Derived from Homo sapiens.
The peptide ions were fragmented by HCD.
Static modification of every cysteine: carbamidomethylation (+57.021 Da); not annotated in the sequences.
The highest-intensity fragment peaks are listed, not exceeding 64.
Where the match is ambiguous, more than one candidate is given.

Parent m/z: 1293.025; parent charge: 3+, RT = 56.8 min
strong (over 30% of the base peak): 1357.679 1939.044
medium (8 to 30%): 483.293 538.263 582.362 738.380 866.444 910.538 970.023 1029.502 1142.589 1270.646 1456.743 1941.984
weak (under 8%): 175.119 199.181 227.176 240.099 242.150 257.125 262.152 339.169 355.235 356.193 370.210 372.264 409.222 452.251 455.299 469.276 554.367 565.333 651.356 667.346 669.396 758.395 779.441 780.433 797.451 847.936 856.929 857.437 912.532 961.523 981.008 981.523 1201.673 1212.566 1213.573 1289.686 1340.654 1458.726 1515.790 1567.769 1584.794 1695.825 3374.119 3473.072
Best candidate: ELQQYVPQLQNNTILRLLQQVSQIYQSIEFSR (0.90)
PTMs: none | Elemental formula: C173H278N48O53 | Theoretical neutral mass: 3876.0534 Da | Cleavages seen: 14 of 31 | Observed mass: 3876.053 Da | Stretches of unproven order: E1-R16, S27-I28
Fragment ions: 175.119 -> y_1, 262.152 -> y_2, 409.222 -> y_3, 538.263 -> y_4, 738.380 -> y_6, 866.444 -> y_7, 1029.502 -> y_8, 1142.589 -> y_9, 1270.646 -> y_10, 1357.679 -> y_11, 1456.743 -> y_12, 1584.794 -> y_13, 856.929 -> y_14++, 1939.044 -> b_16, 970.023 -> b_16++, 1340.654 -> y_11-NH3, 1567.769 -> y_13-NH3, 1695.825 -> y_14-NH3, 847.936 -> y_14-H2O++, 199.181 -> int IL-CO, 227.176 -> int IL, 242.150 -> int LQ, 257.125 -> int QQ, 355.235 -> int LLQ, 356.193 -> int LQN, 370.210 -> int LQQ, 469.276 -> int LQQV, 483.293 -> int LLQQ